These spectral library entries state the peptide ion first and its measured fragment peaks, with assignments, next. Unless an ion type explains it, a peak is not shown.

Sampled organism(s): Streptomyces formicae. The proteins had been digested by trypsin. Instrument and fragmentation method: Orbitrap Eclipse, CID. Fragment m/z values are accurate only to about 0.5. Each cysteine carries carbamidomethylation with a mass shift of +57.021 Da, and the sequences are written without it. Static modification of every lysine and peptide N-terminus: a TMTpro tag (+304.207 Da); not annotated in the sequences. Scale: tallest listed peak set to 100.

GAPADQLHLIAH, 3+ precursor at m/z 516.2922
-----
433.29(20) b2
547.75(15) b8++
590.36(17) y5
696.85(100) b11++
716.41(11) b5
-----
Probability correct: 0.98

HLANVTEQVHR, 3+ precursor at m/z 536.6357
-----
278.19(23) b2++
312.20(18) y2
313.63(37) b3++
370.63(100) b4++
385.10(10) y6++
411.21(12) y3
420.23(77) b5++
442.26(45) b1
461.75(31) b6-H2O++
470.71(17) b6++
491.74(20) y8++
526.29(14) b7-H2O++
527.28(17) y9++ or a2
530.95(30) prec-H2O+++
555.31(16) b2
583.77(10) y10++
599.35(24) b8++
626.39(25) b3
648.85(19) b9++
668.32(36) y5
717.37(32) b10++
769.38(98) y6
770.36(31) y6 iso1
868.50(14) y7
982.51(21) y8
983.42(10) y8 iso1
-----
Probability correct: 0.99

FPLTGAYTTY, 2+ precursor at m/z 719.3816
-----
283.08(29) y2
384.11(24) y3
452.18(65) b1
547.28(33) y4
662.43(27) b3
710.31(100) prec-H2O++
776.23(28) y7
891.53(66) b6
892.44(12) b6 iso1
986.42(58) y9
987.44(14) y9 iso1
1054.55(83) b7
1155.60(58) b8
-----
Probability correct: 0.99

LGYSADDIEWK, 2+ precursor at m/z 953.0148
-----
418.29(26) b1
451.31(34) y1
637.39(61) y2
638.34(28) b3
725.46(16) b4
766.43(35) y3
796.47(14) b5
879.53(100) y4
911.45(64) b6
912.51(17) b6 iso1
943.92(14) prec-H2O++
994.57(53) y5
1026.49(85) b7
1027.49(13) b7 iso1
1109.57(17) y6
1139.60(37) b8
1180.60(18) y7
1267.63(44) y8
1268.63(83) b9
1269.62(16) b9 iso1
1430.67(14) y9
1454.74(36) b10
1487.72(65) y10
1488.69(17) y10 iso1
-----
Probability correct: 0.99

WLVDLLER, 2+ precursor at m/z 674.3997
-----
491.26(15) b1
530.38(100) y4
531.38(10) y4 iso1
604.35(10) b2
645.33(8) y5
665.31(11) prec-H2O++
703.43(9) b3
744.47(10) y6
818.49(96) b4
819.48(14) b4 iso1
857.50(17) y7
931.61(17) b5
1044.66(13) b6
1173.65(25) b7
-----
Probability correct: 0.99